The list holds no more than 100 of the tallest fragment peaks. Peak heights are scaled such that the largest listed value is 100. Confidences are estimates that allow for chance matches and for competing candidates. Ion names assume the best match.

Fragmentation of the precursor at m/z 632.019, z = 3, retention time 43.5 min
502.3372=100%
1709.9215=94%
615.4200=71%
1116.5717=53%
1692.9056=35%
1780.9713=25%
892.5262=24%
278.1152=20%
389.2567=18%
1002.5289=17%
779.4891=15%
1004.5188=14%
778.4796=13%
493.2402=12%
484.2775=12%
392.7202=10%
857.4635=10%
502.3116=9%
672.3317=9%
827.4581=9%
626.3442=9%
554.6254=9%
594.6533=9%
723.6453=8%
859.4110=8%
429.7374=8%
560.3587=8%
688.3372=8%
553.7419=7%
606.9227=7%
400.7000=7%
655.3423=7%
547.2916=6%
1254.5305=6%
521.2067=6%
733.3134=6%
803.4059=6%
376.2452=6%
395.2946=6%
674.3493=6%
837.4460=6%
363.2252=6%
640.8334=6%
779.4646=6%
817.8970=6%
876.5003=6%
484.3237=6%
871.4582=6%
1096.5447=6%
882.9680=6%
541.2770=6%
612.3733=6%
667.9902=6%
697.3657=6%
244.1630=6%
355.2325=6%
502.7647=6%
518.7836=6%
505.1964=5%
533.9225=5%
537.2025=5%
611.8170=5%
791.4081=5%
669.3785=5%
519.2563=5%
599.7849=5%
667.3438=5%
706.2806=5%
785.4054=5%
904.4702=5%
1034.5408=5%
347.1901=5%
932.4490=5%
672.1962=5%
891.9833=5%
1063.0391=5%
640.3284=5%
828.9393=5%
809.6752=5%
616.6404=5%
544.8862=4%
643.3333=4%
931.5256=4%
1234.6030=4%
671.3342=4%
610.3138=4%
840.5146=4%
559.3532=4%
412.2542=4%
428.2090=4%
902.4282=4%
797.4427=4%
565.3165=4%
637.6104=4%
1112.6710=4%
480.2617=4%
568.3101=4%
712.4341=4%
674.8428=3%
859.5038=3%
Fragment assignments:
  389.2567 y3 +TLR
  502.3372 y4 +L
  615.4200 y5 +L
  778.4796 y6 +Y
  892.5262 y7 +N
  1709.9215 y15
  1780.9713 y16 +A
  484.2775 b5
  612.3733 b6 +K
  392.7202 b8^2 +GD
  1002.5289 b10 +AF
  1116.5717 b11 +N
  640.3284 b12^2 +Y
  484.3237 y4-H2O
  1692.9056 y15-NH3
  837.4460 b9-H2O
  626.3442 precursor-NH3^3
  278.1152 int. NY
  640.8334 b12^2 isotope
Proposed peptides:
1. IAEGLKGDAFNYLLTLR (confidence 99%)
Share of listed intensity explained: 52%
Cleavages seen: 10 of 16
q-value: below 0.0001
Source protein: TVP38/TMEM64 family membrane protein (CCNA_00563, A0A0H3C414)
Species: Caulobacter vibrioides
Measured neutral mass: 1893.035 Da
Order not fixed by the main ion series: E3-L5, G7-D8, A9-F10, T15-R17

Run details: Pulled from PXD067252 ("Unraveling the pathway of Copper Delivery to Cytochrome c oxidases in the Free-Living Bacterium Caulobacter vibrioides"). Species: Caulobacter vibrioides NA1000. Recorded for this sample: strain: NA1000; material: whole cells. Proteolysis: trypsin. Spectra from timsTOF Pro.